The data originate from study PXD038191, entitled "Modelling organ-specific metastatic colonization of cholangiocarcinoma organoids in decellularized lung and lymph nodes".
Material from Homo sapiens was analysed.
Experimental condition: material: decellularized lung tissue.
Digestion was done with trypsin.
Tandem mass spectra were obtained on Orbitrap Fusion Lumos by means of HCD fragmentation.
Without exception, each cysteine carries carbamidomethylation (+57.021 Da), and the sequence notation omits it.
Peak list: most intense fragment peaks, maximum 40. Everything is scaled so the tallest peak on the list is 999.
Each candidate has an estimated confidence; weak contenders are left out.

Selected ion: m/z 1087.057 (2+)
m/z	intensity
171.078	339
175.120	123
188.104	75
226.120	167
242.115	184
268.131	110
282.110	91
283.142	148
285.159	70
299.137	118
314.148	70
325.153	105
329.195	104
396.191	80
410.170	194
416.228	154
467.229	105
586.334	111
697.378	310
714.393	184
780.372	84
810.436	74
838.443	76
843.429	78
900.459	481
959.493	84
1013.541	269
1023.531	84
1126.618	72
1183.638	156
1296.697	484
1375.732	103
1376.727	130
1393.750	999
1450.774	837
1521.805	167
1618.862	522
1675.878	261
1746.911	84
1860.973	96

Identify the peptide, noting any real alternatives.
GAQGP(ox)AGPAGPP(ox)GLIGEQGISGPR (90%)

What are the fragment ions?
171.078 [internal GP(ox)], 175.120 [y1], 226.120 [internal AGP], 242.115 [internal GP(ox)A], 268.131 [internal GPP(ox)], 283.142 [internal GPAG], 299.137 [internal QGP(ox)], 314.148 [b4], 325.153 [internal GPP(ox)G], 329.195 [y3], 410.170 [b5-17], 416.228 [y4], 467.229 [internal P(ox)AGPAG], 586.334 [y6], 697.378 [y14^2], 714.393 [y7], 780.372 [b10], 838.443 [y18^2], 843.429 [y8], 900.459 [y9], 1013.541 [y10], 1126.618 [y11], 1183.638 [y12], 1296.697 [y13], 1375.732 [y14-18], 1376.727 [y14-17], 1393.750 [y14], 1450.774 [y15], 1521.805 [y16], 1618.862 [y17], 1675.878 [y18], 1746.911 [y19]

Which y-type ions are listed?
y1, y3, y4, y6, y7, y8, y9, y10, y11, y12, y13, y14, y15, y16, y17, y18 and y19.

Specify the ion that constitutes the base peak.
m/z 1393.750, ion y14, the last 14 residues (PPGLIGEQGISGPR), charge 1+.